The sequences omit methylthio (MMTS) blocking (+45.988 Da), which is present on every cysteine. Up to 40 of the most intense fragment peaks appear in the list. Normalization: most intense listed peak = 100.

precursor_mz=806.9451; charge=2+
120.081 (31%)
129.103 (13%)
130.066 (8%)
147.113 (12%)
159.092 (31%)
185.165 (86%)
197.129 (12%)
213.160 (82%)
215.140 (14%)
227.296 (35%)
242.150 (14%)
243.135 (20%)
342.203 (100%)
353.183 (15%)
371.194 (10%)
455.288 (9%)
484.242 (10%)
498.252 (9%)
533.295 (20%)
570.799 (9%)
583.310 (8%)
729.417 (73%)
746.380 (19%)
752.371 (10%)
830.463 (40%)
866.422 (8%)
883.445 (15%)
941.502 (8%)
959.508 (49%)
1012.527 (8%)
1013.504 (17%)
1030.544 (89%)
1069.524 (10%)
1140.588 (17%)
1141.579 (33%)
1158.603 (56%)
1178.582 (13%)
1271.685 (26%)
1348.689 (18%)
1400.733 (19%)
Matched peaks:
  147.113 y(1) +K
  533.295 y(5)
  729.417 y(7) +PV
  830.463 y(8) +T
  959.508 y(9) +E
  1030.544 y(10) +A
  1158.603 y(11) +Q
  1271.685 y(12) +I
  1400.733 y(13) +E
  213.160 b(2) +VI
  342.203 b(3) +E
  455.288 b(4) +I
  129.103 y(1)-H2O
  941.502 y(9)-H2O
  1012.527 y(10)-H2O
  1140.588 y(11)-H2O
  1141.579 y(11)-NH3
  570.799 y(11)-H2O(2+)
  185.165 a(2)
  197.129 int(PV)
  215.140 int(IE-CO)
  242.150 int(IQ)
  243.135 int(IE)
  353.183 int(EIQ-H2O)
  371.194 int(EIQ)
  484.242 int(PVSEA)
  583.310 int(PVSEAV)
Putative IDs:
1. VIEIQAETPVSEAVK: firm
Mods: none
Calculated mass: 1611.8720 Da
Mass error: +2.3 ppm
Matched intensity: 79%
Backbone bonds with an ion: 9 of 14
Residues whose order the peaks leave open: V1-I2, P9-V10, S11-V14

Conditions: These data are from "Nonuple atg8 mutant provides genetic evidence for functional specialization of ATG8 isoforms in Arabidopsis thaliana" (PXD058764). Sample source (organism): Arabidopsis thaliana. Sample conditions: strain: Col-0; material: seedlings, 7-day-old; extract: streptavidin pull-down of biotinylated proteins, on-bead trypsin digest. Proteins were proteolysed with trypsin. Mass spectrometer Orbitrap Exploris 480, fragmentation HCD.